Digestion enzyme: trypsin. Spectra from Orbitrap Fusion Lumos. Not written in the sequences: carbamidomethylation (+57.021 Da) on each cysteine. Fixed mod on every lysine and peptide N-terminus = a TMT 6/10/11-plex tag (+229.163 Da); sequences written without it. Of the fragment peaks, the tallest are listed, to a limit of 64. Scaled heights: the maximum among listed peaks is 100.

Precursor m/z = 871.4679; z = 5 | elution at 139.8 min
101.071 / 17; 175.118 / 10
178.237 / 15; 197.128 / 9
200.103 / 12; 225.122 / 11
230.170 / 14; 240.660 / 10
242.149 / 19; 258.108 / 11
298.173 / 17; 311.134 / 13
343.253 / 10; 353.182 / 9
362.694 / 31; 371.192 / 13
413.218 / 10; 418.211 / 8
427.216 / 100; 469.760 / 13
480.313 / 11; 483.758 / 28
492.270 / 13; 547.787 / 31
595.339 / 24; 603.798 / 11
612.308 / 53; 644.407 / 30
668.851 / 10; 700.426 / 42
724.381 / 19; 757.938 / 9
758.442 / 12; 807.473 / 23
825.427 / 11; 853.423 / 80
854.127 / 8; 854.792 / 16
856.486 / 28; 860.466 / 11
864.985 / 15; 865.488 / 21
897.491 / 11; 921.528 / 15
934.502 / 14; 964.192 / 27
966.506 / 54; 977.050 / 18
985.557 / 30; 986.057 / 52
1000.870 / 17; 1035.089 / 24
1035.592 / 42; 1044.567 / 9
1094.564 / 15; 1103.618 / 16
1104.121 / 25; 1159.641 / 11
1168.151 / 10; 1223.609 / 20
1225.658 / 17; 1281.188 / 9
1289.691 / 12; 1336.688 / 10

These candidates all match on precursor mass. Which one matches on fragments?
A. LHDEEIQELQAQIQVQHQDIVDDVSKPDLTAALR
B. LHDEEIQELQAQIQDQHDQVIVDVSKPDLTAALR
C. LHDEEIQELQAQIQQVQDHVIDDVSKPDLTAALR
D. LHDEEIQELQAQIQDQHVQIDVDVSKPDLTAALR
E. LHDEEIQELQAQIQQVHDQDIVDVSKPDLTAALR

D, sequence LHDEEIQELQAQIQDQHVQIDVDVSKPDLTAALR. Matches among the b and y ions: 25 for A, 26 for B, 24 for C, 29 for D and 26 for E.

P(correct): 99%
Fragment ions: {"427.216": "b5++", "853.423": "b5", "966.506": "b6", "612.308": "b8++", "986.057": "y16++ isotope", "1035.592": "y17++ isotope", "700.426": "y11++", "547.787": "b7++", "362.694": "b4++", "644.407": "y6", "985.557": "y16++", "483.758": "b6++", "856.486": "y8", "1104.121": "y18++ isotope", "1035.089": "y17++", "595.339": "b3", "807.473": "y13++", "865.488": "y14++ isotope", "1223.609": "b8", "724.381": "b4", "242.149": "int(IQ)", "977.050": "y16-NH3++", "298.173": "b3++", "101.071": "Q immonium", "1103.618": "y18++", "921.528": "y15++", "1094.564": "b7", "864.985": "y14++", "230.170": "whole tag", "371.192": "int(EIQ)", "758.442": "y12++ isotope", "200.103": "int(QA)", "480.313": "b2", "603.798": "b8-NH3++", "258.108": "int(QE)", "825.427": "a5", "897.491": "y22+++", "240.660": "b2++", "668.851": "b9++", "175.118": "y1", "343.253": "b1", "1336.688": "b9", "353.182": "int(EIQ-H2O)", "757.938": "y12++", "418.211": "b5-H2O++"}